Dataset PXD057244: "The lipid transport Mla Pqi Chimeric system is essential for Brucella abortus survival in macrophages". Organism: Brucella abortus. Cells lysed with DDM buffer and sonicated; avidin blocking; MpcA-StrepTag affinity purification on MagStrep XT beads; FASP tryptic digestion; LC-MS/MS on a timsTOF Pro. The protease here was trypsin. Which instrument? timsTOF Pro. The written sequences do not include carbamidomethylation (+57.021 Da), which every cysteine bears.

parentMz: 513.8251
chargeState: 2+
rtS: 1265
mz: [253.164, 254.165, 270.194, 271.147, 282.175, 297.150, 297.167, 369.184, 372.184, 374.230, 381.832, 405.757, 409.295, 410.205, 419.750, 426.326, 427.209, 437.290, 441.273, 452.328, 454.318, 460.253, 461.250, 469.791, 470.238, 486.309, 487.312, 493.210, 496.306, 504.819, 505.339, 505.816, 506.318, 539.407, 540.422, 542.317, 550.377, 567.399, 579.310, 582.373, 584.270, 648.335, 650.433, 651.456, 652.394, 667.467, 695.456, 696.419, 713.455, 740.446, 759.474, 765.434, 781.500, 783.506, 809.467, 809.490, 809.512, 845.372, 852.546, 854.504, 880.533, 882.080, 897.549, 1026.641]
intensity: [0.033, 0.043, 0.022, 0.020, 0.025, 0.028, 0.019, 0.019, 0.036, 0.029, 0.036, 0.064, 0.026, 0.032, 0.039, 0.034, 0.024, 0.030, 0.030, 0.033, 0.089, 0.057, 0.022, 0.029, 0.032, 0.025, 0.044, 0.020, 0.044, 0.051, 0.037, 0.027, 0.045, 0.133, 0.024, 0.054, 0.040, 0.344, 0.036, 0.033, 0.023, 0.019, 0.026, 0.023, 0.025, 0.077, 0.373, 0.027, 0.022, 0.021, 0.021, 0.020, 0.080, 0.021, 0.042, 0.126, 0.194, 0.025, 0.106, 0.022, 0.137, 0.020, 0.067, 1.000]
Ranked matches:
  LRLAIQNAK (99%)
Calculated monoisotopic mass: 1025.6346 Da; Explained intensity: 61%; From protein: Probable transcriptional regulatory protein BruAb1_1702 (BruAb1_1702, Q57BG3); Precursor neutral mass: 1025.636 Da
Assignments:
253.164: b2-NH3
270.194: b2
437.290: b4-NH3
454.318: b4
460.253: y4
504.819: p-H2O²⁺
539.407: a5
550.377: b5-NH3
567.399: b5
667.467: a6
695.456: b6
809.490: b7
852.546: a8
880.533: b8
1026.641: p